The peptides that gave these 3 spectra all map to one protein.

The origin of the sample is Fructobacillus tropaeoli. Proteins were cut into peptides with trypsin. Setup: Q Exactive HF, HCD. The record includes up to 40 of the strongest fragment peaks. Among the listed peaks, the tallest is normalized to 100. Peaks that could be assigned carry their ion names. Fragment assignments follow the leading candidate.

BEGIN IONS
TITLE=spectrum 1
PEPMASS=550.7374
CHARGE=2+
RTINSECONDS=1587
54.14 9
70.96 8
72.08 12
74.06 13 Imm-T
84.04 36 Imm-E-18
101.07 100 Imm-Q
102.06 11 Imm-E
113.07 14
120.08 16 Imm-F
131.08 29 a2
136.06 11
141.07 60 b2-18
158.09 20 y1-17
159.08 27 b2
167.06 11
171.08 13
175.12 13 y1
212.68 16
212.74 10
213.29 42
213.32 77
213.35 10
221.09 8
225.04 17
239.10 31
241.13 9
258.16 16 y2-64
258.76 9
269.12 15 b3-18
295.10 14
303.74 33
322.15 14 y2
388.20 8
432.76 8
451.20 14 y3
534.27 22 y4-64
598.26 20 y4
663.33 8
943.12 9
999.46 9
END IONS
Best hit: GTQSEFEM[Oxidation]R - high

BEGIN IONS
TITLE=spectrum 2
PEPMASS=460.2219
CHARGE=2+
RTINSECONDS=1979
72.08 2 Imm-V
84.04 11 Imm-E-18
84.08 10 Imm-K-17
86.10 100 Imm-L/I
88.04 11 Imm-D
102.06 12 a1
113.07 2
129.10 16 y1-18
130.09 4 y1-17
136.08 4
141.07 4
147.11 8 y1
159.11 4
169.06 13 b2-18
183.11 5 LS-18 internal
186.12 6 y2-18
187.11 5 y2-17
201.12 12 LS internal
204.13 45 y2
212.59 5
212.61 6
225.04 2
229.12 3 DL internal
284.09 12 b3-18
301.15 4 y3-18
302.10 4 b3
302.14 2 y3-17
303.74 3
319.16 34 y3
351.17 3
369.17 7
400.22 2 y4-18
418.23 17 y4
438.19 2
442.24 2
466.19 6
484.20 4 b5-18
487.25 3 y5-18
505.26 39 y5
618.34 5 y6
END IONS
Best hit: EGDLSVDGK - high

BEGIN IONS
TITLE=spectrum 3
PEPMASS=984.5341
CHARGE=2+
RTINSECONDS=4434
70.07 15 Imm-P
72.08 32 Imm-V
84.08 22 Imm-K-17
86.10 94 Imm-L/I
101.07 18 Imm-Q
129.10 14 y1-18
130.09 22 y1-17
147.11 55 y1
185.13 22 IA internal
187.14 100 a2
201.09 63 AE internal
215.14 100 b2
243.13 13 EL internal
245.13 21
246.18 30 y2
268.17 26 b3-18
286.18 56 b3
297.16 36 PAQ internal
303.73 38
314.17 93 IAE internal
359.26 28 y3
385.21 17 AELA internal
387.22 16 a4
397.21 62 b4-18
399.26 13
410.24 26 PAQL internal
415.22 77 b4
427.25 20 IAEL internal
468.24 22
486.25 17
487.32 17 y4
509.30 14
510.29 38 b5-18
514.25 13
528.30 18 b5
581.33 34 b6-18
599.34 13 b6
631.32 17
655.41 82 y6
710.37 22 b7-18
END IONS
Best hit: TIAELAELLDEDPAQLVK - high

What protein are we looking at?
Proline--tRNA ligase (proS, A0ABM9MRV8).

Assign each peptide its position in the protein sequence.
TIAELAELLDEDPAQLVK (265-282), EGDLSVDGK (395-403), GTQSEFEMR (551-559).

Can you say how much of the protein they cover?
36 of the 578 residues, or 6%.